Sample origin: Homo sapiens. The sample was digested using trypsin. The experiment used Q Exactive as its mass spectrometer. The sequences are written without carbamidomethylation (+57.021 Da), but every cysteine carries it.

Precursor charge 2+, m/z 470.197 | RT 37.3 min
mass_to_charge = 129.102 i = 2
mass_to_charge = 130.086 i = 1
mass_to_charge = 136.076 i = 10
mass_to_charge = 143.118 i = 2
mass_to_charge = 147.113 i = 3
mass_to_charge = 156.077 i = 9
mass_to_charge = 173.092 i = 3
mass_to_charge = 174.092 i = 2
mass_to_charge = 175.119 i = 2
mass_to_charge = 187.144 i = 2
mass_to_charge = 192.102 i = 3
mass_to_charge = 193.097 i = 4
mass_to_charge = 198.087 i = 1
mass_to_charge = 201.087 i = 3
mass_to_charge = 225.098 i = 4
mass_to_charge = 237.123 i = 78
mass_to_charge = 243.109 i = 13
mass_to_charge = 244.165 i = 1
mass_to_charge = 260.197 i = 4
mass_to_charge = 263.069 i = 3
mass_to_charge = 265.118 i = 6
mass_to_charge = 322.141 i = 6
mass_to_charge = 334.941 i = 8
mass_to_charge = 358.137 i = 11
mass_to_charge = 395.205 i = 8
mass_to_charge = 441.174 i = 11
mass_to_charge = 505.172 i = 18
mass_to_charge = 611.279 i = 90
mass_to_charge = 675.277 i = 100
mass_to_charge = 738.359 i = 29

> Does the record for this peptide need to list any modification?
Yes, it has oxidation on M5.

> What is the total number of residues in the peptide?
Residue count: 8.

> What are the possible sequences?
TYGLM(ox)DSH (almost certain, 99%)

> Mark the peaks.
mz,ion
136.076,imm(Y)
156.077,y1
225.098,y2-H2O
237.123,a2
243.109,y2
263.069,M(ox)D internal
265.118,b2
322.141,b3
358.137,y3
441.174,y4-CH4SO
505.172,y4
611.279,y6-CH4SO
675.277,y6

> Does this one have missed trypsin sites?
There are none.

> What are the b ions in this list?
b2 and b3.

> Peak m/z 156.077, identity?
The signal at m/z 156.077 is annotated y1: the last residue (H), charge 1+.